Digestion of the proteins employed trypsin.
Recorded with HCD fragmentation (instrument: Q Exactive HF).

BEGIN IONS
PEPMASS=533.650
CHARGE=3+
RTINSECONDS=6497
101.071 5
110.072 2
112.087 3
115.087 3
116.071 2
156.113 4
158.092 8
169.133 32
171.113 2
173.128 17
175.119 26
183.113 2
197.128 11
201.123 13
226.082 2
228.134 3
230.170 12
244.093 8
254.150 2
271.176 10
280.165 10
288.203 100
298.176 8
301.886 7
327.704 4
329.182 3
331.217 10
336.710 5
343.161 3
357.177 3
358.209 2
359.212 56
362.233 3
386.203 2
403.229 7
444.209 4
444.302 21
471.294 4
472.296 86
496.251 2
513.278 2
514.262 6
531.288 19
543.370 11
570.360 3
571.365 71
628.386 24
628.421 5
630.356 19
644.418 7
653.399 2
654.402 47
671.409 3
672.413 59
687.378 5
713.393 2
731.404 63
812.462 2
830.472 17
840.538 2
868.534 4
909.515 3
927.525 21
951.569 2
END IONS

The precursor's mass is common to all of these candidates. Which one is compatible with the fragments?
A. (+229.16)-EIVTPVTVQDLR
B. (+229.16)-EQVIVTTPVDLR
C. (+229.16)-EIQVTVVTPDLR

(A)

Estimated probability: 0.99
Labelled peaks: 101.071 is Q immonium | 112.087 is R-NH3 immonium | 158.092 is y1-NH3 | 169.133 is internal PV-CO | 173.128 is internal VT-CO | 175.119 is y1 | 183.113 is internal VT-H2O | 197.128 is internal PV | 201.123 is internal VT | 228.134 is internal VQ | 230.170 is tag ion | 244.093 is internal QD | 271.176 is y2-NH3 | 280.165 is internal VTP-H2O | 288.203 is y2 | 298.176 is internal VTP | 329.182 is internal TVQ | 331.217 is a1 | 343.161 is internal VQD | 357.177 is internal QDL | 359.212 is b1 | 386.203 is y3-NH3 | 403.229 is y3 | 444.209 is internal TVQD | 444.302 is a2 | 472.296 is b2 | 513.278 is y4-H2O | 514.262 is y4-NH3 | 531.288 is y4 | 543.370 is a3 | 571.365 is b3 | 630.356 is y5 | 644.418 is a4 | 654.402 is b4-H2O | 672.413 is b4 | 713.393 is y6-H2O | 731.404 is y6 | 812.462 is y7-H2O | 830.472 is y7 | 840.538 is a6 | 868.534 is b6 | 909.515 is y8-H2O | 927.525 is y8 | 951.569 is b7-H2O